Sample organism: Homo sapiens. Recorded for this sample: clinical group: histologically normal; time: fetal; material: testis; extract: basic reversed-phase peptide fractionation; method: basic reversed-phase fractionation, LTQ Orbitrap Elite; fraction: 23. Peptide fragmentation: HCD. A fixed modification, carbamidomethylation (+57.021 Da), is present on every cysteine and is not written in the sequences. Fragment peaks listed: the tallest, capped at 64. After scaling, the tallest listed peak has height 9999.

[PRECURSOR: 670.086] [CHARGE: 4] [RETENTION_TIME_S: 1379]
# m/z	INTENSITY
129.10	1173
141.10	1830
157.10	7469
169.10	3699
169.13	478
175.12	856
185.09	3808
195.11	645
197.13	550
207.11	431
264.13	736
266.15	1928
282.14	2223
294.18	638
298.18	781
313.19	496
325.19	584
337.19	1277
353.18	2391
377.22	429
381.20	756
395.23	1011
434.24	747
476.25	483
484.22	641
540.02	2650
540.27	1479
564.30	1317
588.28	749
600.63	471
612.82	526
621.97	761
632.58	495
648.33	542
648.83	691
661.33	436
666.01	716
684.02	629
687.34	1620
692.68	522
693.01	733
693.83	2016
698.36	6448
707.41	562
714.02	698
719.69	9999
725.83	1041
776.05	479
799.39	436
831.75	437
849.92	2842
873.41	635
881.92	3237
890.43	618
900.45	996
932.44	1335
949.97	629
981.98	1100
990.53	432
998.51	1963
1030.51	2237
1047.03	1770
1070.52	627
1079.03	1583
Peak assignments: 141.10 = int(PA-CO), 157.10 = a2, 169.10 = int(PA), 169.13 = int(PV-CO), 175.12 = y1, 185.09 = b2, 195.11 = int(PP), 197.13 = int(PV), 264.13 = b3-H2O, 266.15 = int(PPA), 282.14 = b3, 294.18 = int(PPV), 298.18 = int(PVT), 313.19 = int(PSK), 325.19 = a4, 337.19 = int(PAPA), 353.18 = b4, 381.20 = y6 2+, 395.23 = int(PPVT), 434.24 = int(PPAPA), 476.25 = y4, 484.22 = y13 3+, 588.28 = y16 3+, 621.97 = y17 3+, 648.33 = y25 4+, 687.34 = y19 3+, 693.83 = y13-CH4SO 2+, 719.69 = y20 3+, 725.83 = y13 2+, 799.39 = y23 3+, 831.75 = y24 3+, 849.92 = y16-CH4SO 2+, 873.41 = y16-NH3 2+, 881.92 = y16 2+, 900.45 = y17-CH4SO 2+, 932.44 = y17 2+, 949.97 = b20-H2O 2+, 981.98 = y18 2+, 998.51 = y19-CH4SO 2+, 1030.51 = y19 2+, 1047.03 = y20-CH4SO 2+, 1070.52 = y20-NH3 2+, 1079.03 = y20 2+
Interpretation: SPPAPAPPVTPSKPM[+15.9949]AGTTDREEATR (confidence 0.90)
Modified residues: oxidation on M15
Formula: C113H185N33O40S
Matched intensity: 76%
Bond coverage: 13 of 25
Protein: MAP7 domain-containing protein 1 (MAP7D1, Q3KQU3)
Organism: Homo sapiens
Observed mass: 2676.315 Da
Residues the ladder does not order: P5-A6, P11-K13, P14-D20, R21-E22, E23-T25